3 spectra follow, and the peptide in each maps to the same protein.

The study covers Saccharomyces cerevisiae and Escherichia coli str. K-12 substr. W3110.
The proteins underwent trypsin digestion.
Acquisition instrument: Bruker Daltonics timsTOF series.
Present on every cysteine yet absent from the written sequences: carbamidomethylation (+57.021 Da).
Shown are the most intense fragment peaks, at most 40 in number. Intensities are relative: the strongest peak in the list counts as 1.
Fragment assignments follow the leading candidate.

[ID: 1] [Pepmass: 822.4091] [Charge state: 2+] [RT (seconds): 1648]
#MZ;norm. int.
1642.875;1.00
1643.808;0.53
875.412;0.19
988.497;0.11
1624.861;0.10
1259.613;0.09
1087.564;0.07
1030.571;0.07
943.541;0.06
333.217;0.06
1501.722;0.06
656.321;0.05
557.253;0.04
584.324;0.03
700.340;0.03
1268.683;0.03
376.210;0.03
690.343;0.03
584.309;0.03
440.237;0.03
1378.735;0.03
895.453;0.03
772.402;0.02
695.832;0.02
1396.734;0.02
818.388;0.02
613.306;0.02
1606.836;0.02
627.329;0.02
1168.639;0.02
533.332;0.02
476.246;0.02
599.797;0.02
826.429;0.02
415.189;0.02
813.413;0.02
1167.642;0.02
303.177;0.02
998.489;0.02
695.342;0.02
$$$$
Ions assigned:
1643.81  p
875.41  y8
988.50  y9
1259.61  y12
1087.56  y10
1501.72  y14
656.32  b7
557.25  b6
440.24  y4
895.45  b10-H2O
818.39  y7
826.43  b9
813.41  p-H2O++
303.18  y3
Top candidate: AALEGDVLGSYQHGAR
Probability correct: 99%

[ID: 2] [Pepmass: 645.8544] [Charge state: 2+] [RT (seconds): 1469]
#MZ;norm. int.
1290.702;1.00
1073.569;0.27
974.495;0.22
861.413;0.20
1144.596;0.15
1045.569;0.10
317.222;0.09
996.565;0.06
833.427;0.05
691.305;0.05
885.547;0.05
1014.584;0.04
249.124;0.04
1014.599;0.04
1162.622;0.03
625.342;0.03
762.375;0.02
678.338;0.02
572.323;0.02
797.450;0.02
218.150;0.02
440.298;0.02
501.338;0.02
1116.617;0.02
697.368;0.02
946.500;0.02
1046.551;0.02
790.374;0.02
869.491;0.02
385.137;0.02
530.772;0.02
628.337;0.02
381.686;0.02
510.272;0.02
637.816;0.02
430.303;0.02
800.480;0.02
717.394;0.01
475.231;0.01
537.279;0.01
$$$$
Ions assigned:
1290.70  p
1073.57  b9
974.50  b8
861.41  b7
1144.60  b10
1045.57  a9
317.22  y3
691.31  b5
885.55  y8
249.12  a2
1014.60  y9
762.38  a6
572.32  y10++
218.15  y2
440.30  int(RVAL)
501.34  y5
946.50  a8
790.37  b6
430.30  y4
537.28  b9++
Top candidate: FEEERVALVAK
Probability correct: 99%

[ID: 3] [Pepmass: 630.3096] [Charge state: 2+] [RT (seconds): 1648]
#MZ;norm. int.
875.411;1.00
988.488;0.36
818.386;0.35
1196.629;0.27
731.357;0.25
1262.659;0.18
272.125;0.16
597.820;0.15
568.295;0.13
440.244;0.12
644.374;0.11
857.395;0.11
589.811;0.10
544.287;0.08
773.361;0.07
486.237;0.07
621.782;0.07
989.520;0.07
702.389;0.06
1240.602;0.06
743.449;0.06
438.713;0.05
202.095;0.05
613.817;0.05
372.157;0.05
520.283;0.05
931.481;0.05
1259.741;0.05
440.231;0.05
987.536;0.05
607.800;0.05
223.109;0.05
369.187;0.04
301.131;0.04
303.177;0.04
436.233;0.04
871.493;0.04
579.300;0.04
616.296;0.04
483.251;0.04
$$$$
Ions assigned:
875.41  y8
988.49  y9
818.39  y7
731.36  y6
272.13  b3
568.30  y5
857.40  y8-H2O
544.29  y10++
486.24  y9-NH3++
440.23  y4
303.18  y3
Top candidate: GDVLGSYQHGAR
Probability correct: 99%

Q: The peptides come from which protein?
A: Elongation factor Ts (tsf, P0A6P3, Escherichia coli).

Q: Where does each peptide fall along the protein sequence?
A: FEEERVALVAK (115-125), AALEGDVLGSYQHGAR (136-151), GDVLGSYQHGAR (140-151).

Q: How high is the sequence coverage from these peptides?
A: 27 of 283 residues covered (10%).